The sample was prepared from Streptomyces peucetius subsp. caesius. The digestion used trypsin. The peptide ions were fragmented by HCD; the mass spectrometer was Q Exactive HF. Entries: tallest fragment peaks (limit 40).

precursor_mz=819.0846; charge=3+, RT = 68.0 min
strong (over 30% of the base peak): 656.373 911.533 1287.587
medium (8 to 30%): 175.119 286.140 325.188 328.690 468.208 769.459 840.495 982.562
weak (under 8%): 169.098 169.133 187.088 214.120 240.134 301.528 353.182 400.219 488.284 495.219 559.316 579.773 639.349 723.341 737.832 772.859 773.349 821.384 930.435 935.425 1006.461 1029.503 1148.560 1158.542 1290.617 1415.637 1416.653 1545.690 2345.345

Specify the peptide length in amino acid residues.
23 residues.

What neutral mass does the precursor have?
A neutral mass of 2454.232 Da follows from (m/z − 1.00728) × 3.

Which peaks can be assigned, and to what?
175.12 = y(1), 488.28 = y(4), 559.32 = y(5), 656.37 = y(6), 328.69 = y(6)++, 769.46 = y(7), 840.50 = y(8), 911.53 = y(9), 982.56 = y(10), 353.18 = b(4), 468.21 = b(5), 930.44 = b(9), 1029.50 = b(10), 1158.54 = b(11), 579.77 = b(11)++, 1287.59 = b(12), 772.86 = b(14)++, 400.22 = y(3)-NH3, 639.35 = y(6)-NH3, 325.19 = a(4), 169.10 = internal-PA, 214.12 = internal-AAA, 240.13 = internal-PAA, 286.14 = internal-GLD, 495.22 = internal-EHVE

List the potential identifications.
(-17.03)-QAGLDPVEHVEEWAAALPAALER (secure, 99%)

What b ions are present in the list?
b4, b5, b9, b10, b11, b12 and b14.